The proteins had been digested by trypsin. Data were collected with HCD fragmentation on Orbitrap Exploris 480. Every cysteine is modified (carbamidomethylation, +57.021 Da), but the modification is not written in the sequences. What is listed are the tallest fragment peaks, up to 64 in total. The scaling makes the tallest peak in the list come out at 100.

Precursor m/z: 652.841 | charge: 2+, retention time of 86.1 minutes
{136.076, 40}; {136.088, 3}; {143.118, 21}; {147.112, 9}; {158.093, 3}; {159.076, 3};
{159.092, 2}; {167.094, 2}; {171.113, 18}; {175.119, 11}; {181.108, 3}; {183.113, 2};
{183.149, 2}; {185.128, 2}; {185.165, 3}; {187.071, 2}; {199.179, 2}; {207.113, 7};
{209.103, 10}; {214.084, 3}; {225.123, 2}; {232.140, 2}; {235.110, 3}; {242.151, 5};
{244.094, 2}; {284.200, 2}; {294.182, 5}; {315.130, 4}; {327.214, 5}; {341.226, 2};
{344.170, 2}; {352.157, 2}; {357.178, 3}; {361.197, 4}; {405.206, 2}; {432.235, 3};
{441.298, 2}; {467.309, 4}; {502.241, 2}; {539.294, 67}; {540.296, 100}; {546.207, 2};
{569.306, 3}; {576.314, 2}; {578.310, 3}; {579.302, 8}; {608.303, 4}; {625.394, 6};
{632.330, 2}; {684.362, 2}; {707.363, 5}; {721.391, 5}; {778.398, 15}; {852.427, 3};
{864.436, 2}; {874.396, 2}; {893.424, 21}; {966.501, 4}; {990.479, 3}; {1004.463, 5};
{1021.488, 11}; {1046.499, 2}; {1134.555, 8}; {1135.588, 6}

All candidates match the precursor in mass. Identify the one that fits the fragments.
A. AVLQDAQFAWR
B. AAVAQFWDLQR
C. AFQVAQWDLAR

A fits best. Matches (b and y ions) = 11 for A, 3 for B and 1 for C.

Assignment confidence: 99%
Assignments: 143.12 (a2), 893.42 (y7), 171.11 (b2), 778.40 (y6), 175.12 (y1), 1021.49 (y8), 579.30 (y4), 1134.56 (y9), 707.36 (y5), 1004.46 (y8-NH3), 361.20 (y2), 315.13 (int(QDA)), 432.24 (y3), 158.09 (y1-NH3), 357.18 (int(LQD)), 159.09 (W immonium), 502.24 (y8-H2O²⁺), 344.17 (y2-NH3), 284.20 (b3)